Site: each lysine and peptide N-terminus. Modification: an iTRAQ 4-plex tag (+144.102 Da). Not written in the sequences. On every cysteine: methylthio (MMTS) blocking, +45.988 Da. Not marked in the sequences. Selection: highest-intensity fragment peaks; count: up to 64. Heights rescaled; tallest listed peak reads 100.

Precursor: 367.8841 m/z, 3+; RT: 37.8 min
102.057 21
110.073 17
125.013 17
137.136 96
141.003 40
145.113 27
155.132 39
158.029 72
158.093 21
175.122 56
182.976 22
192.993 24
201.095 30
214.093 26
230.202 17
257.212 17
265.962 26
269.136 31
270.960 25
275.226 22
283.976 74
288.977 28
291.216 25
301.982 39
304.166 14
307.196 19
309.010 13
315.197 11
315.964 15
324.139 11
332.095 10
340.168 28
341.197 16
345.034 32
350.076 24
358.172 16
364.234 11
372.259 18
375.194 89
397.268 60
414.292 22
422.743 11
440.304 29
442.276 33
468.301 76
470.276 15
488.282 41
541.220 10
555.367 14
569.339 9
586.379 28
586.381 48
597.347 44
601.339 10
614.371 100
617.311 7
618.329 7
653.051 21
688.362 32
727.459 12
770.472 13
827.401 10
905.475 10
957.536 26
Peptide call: IRAEIAER
Estimated probability: 99%
Modifications: only the fixed ones | Chemical formula: C44[13C]3H84N15[15N]O14 | Explained intensity: 36% | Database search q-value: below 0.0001 | Taxon: Acidithiobacillus ferrooxidans | Precursor neutral mass: 1100.630 Da | Order not fixed by the main ion series: A3-E4
Peaks accounted for:
102.057 21 unassigned
110.073 17 unassigned
125.013 17 unassigned
137.136 96 unassigned
141.003 40 unassigned
145.113 27 unassigned
155.132 39 unassigned
158.029 72 unassigned
158.093 21 y1-NH3+
175.122 56 y1+
182.976 22 unassigned
192.993 24 unassigned
201.095 30 unassigned
214.093 26 unassigned
230.202 17 a1+
257.212 17 unassigned
265.962 26 unassigned
269.136 31 unassigned
270.960 25 unassigned
275.226 22 unassigned
283.976 74 unassigned
288.977 28 unassigned
291.216 25 unassigned
301.982 39 unassigned
304.166 14 y2+
307.196 19 unassigned
309.010 13 unassigned
315.197 11 unassigned
315.964 15 unassigned
324.139 11 unassigned
332.095 10 unassigned
340.168 28 unassigned
341.197 16 unassigned
345.034 32 unassigned
350.076 24 unassigned
358.172 16 y3-NH3+
364.234 11 b5++
372.259 18 unassigned
375.194 89 y3+
397.268 60 b2-NH3+
414.292 22 b2+
422.743 11 y7++
440.304 29 unassigned
442.276 33 unassigned
468.301 76 b3-NH3+
470.276 15 y4-H2O+
488.282 41 y4+
541.220 10 unassigned
555.367 14 unassigned
569.339 9 unassigned
586.379 28 a4+
586.381 48 unassigned
597.347 44 b4-NH3+
601.339 10 unassigned
614.371 100 b4+
617.311 7 unassigned
618.329 7 unassigned
653.051 21 unassigned
688.362 32 y6+
727.459 12 b5+
770.472 13 unassigned
827.401 10 unassigned
905.475 10 unassigned
957.536 26 unassigned

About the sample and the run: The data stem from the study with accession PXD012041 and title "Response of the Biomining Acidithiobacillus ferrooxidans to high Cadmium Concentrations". Species sampled: Acidithiobacillus ferrooxidans ATCC 53993. Recorded for this sample: strain: ATCC 53993; material: cells; itraq mix: control (114), adapted to 100 mM CdSO4 (115), 60 min shock in 75 mM CdSO4 (116). The peptides result from digestion with trypsin. The data come from TripleTOF 5600.